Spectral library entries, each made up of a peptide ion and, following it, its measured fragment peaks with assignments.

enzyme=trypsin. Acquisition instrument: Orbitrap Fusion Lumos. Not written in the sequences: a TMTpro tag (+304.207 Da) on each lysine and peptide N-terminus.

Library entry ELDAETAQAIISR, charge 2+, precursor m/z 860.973
175.118	106	y1
226.810	38	?
226.826	217	?
230.169	50	?
262.150	45	y2
305.214	38	tag ion
358.208	35	y3-NH3
375.233	41	y3
406.261	47	a1
434.256	251	b1
473.245	98	?
482.250	48	?
508.763	159	?
517.771	57	?
547.341	56	b2
559.354	52	y5
617.316	108	?
662.367	287	b3
687.412	37	y6
733.402	60	b4
758.445	51	y7
838.963	57	?
851.967	160	precursor-H2O++
963.495	65	b6
988.546	60	y9
1034.529	88	b7
1059.576	642	y10
1162.583	62	b8
1174.604	143	y11
1233.629	86	b9
1287.686	288	y12
1346.710	41	b10
1416.727	64	?
1488.763	101	?
1491.778	78	?
1542.774	145	?
1548.797	92	?
1559.800	999	?
1563.808	502	?
1565.818	565	?
Reliability: 99%

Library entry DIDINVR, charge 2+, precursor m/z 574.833
175.119	207	y1
226.819	267	?
227.138	27	?
229.117	35	internal-ID
230.170	43	?
233.180	23	?
257.160	45	y2-NH3
274.187	44	y2
305.216	38	tag ion
323.225	45	?
326.208	34	?
354.177	32	?
371.203	70	y3-NH3
388.229	35	y3
420.242	131	b1
451.320	46	?
456.247	23	internal-IDIN
484.285	27	y4-NH3
501.313	904	y4
533.324	61	b2
565.830	24	precursor-H2O++
599.313	31	y5-NH3
616.342	44	y5
622.380	23	?
648.352	577	b3
729.343	28	?
729.424	499	y6
761.435	116	b4
827.428	24	?
844.451	36	?
875.477	162	b5
916.484	57	?
970.494	159	?
976.513	73	?
987.522	999	?
991.529	377	?
993.541	415	?
1015.520	65	?
1019.525	46	?
1022.538	38	?
Reliability: 99%

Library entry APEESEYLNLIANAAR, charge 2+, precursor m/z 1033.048
123.992	47	?
175.118	101	y1
226.822	905	?
230.169	66	?
305.215	104	tag ion
335.278	48	?
348.257	208	a1
375.249	58	?
376.252	939	b1
477.161	59	?
502.273	54	y5
555.768	50	?
615.360	92	y6
658.952	51	?
728.439	58	y7
745.566	99	?
842.480	52	y8
947.460	95	b6
955.566	84	y9
986.395	47	?
1024.040	70	precursor-H2O++
1054.595	53	?
1110.525	57	b7
1118.629	133	y10
1155.567	49	?
1155.868	57	?
1223.614	80	b8
1334.705	121	y12
1337.658	71	b9
1463.742	80	y13
1689.841	999	y15
1760.878	142	?
1832.928	82	?
1835.913	94	?
1886.913	60	?
1890.948	75	?
1892.954	60	?
1903.950	448	?
1907.964	241	?
1909.960	396	?
Reliability: 99%